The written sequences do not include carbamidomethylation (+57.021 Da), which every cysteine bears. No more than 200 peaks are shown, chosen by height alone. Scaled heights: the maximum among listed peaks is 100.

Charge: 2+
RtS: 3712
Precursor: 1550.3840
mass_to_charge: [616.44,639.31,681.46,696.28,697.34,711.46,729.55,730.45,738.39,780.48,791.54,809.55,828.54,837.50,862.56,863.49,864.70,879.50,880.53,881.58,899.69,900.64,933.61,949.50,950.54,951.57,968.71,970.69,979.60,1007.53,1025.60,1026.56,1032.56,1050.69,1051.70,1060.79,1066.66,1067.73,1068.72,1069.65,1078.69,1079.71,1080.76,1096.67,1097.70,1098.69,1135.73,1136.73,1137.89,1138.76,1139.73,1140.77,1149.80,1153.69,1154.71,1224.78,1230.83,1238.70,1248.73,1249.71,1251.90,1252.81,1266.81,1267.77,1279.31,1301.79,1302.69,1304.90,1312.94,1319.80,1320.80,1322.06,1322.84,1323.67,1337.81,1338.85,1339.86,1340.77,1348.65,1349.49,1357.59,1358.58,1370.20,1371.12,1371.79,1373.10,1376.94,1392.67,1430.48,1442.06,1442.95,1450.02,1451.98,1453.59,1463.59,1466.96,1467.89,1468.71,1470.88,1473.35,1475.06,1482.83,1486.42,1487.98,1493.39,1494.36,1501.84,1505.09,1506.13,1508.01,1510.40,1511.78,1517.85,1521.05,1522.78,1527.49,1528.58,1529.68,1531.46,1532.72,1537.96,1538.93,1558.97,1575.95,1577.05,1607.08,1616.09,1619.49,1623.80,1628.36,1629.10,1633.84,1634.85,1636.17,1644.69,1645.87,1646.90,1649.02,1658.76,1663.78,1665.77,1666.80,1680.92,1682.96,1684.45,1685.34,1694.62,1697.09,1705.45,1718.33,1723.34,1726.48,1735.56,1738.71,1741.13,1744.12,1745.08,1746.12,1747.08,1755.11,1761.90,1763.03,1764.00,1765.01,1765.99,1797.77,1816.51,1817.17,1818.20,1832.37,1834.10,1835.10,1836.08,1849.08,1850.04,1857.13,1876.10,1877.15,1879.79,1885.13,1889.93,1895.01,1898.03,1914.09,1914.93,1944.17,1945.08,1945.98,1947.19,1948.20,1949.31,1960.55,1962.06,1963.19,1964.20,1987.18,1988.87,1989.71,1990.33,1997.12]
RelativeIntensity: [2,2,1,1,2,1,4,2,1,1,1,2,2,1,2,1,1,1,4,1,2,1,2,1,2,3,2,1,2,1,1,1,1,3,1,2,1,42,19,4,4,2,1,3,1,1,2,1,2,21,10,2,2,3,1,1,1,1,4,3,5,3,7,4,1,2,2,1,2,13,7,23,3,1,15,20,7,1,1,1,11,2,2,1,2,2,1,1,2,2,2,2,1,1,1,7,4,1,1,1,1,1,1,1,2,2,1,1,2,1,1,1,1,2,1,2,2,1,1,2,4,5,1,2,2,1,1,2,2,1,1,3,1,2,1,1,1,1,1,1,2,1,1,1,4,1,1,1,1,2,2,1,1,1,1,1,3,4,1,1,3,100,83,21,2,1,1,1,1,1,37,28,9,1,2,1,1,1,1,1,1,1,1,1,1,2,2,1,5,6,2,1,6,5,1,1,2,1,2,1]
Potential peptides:
* SSIVAPAASALGAGLAPQAQSLAPAAVLSQLLR: 99%
PTMs: none
Monoisotopic mass: 3098.7452 Da
Error: +2.7 ppm
Intensity explained: 69%
Backbone bonds with an ion: 16 of 32
Organism: Chlamydomonas reinhardtii
Measured neutral mass: 3098.753 Da
Marked peaks: y6 (729.55), y6 M+1 (730.45), y7 (828.54), y8 (899.69), y8 M+1 (900.64), b11-18 (950.54), b11-17 (951.57), b11 (968.71), y10-17 (1050.69), y10-17 M+1 (1051.70), y10 (1067.73), y10 M+1 (1068.72), b13-18 (1078.69), b13-18 M+1 (1079.71), b13 (1096.67), b13 M+1 (1097.70), b14-18 (1135.73), b14-18 M+1 (1136.73), y11 (1138.76), y11 M+1 (1139.73), b14 (1153.69), b14 M+1 (1154.71), b15-18 (1248.73), y12 (1251.90), y12 M+1 (1252.81), b15 (1266.81), b15 M+1 (1267.77), b16-18 (1319.80), y28^2 (1322.06), b16 (1337.81), y13 (1338.85), y13 M+1 (1339.86), y29^2 (1357.59), y14 (1466.96), y14 M+1 (1467.89), y15 (1537.96), y15 M+1 (1538.93), b19 (1633.84), b19 M+1 (1634.85), y17-17 (1746.12), y17-17 M+1 (1747.08), b20 (1761.90), y17 (1763.03), y17 M+1 (1764.00), y18 (1834.10), y18 M+1 (1835.10), b22-18 (1944.17), y19 (1947.19), y19 M+1 (1948.20), b22 (1962.06), b22 M+1 (1963.19)

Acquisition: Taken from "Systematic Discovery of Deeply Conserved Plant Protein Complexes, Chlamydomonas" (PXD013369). The sample analysed here came from Chlamydomonas reinhardtii. Native lysis (liquid N2 grinding, freeze-thaw, NP40 buffer, sonication) or CelLytic PN nuclear extraction; SEC (BioSep-SEC-s4000) or mixed-bed ion exchange (PolyWAX-PolyWAX-PolyCAT); trypsin digestion (SP3 or in solution); C18 desalting; 75 min topspeed CID LC-MS/MS on Orbitrap Fusion or Fusion Lumos. Recorded for this sample: run type: fraction series; material: whole cells; fraction: 50. Enzyme used for proteolysis: trypsin. Ions fragmented via CID. Fragments were measured at unit resolution, so match them within 0.5 m/z.